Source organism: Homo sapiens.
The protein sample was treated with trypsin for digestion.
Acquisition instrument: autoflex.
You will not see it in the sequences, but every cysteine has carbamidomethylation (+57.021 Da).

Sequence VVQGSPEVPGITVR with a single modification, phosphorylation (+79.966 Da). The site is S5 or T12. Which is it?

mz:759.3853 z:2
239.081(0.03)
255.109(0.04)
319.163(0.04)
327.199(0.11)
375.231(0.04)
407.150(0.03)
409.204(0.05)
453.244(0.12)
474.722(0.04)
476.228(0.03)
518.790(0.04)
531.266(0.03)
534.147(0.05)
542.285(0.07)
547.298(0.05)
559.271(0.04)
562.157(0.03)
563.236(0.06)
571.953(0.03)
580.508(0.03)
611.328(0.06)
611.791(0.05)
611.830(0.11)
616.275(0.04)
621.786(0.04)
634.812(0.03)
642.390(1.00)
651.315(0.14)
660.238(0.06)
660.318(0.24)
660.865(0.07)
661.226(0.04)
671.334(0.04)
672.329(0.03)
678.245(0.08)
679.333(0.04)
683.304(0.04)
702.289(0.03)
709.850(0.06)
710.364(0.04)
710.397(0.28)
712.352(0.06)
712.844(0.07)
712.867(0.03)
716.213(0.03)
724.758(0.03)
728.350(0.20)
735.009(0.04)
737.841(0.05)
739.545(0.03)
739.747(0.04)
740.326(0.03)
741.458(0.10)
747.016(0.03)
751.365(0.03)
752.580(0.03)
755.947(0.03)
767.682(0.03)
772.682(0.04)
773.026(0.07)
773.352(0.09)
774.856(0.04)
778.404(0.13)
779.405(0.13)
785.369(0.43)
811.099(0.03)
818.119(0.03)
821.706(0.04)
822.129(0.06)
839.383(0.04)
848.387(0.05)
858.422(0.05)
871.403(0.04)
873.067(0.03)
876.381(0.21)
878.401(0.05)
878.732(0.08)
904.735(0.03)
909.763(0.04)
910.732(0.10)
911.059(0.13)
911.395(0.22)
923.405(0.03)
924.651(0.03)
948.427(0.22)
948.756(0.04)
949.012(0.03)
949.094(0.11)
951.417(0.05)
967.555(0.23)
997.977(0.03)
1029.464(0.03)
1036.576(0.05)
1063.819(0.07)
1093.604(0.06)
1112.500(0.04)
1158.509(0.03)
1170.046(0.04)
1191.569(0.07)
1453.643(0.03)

y6 at 642.390, b8 at 876.381 and y9 at 967.555 will fit S5 but will not fit T12. It sits on S5: VVQGS[Phospho]PEVPGITVR.

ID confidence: confident
Annotated peaks: 327.20: b3, 375.23: y3, 453.24: b5-H3PO4, 518.79: y10-H3PO4^2, 547.30: y11-H3PO4^2, 559.27: y10-NH3^2, 611.33: y12-H3PO4^2, 642.39: y6, 651.32: y12-H2O^2, 660.32: y12^2, 660.87: y13-H3PO4^2, 679.33: b7-H3PO4, 709.85: y13^2, 710.40: p-H3PO4^2, 741.46: y7, 778.40: b8-H3PO4, 779.41: b8-H3PO4 13C, 848.39: a8, 876.38: b8, 967.56: y9, 1036.58: y10-H3PO4, 1093.60: y11-H3PO4, 1191.57: y11